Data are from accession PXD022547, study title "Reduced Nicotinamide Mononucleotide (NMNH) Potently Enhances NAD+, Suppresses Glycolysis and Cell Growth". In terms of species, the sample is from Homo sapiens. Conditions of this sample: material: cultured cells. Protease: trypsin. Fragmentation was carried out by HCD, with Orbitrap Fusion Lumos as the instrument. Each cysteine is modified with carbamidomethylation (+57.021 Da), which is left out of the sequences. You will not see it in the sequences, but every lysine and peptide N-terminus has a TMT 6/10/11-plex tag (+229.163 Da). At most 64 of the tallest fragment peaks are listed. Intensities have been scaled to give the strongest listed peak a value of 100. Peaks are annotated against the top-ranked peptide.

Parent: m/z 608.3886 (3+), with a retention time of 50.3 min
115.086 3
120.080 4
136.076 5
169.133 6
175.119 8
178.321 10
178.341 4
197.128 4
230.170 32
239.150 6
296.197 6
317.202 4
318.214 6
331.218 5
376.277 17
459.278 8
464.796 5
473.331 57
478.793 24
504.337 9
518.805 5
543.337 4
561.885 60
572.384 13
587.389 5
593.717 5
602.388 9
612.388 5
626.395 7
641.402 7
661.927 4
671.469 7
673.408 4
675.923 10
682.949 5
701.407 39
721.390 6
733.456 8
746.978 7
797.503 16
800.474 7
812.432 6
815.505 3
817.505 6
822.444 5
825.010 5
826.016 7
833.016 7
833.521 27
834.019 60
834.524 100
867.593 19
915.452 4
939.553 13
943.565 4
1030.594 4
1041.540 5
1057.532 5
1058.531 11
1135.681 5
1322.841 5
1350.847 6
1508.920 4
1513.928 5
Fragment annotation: y1 +K 376.277; y2 +P 473.331; y4 +VV 671.469; y6 +PV 867.593; y8²⁺ +VR 561.885; y10²⁺ +LE 682.949; y11²⁺ +Q 746.978; b1 +T 331.218; b2 +Q 459.278; b4 +LE 701.407; b5 +V 800.474; b6²⁺ +R 478.793; b10 1350.847; b10²⁺ 675.923; b6-NH3 939.553; b7-NH3²⁺ 518.805; b8-NH3 1135.681; a4 673.408; a10 1322.841; precursor-H2O³⁺ 602.388; internal-PV-CO 169.133; internal-PV 197.128; internal-PVV 296.197; cleaved tag 230.170
Suggested sequence: TQLEVRPVVVPK - almost certain, 99%
Molecular formula: C78[13C]8H149N19[15N]2O21
Monoisotopic mass: 1822.1446 Da
Mass error: -0.3 ppm
Protein: Roundabout homolog 1 (ROBO1, Q9Y6N7)
Protein positions: 1499-1510
Taxon: Homo sapiens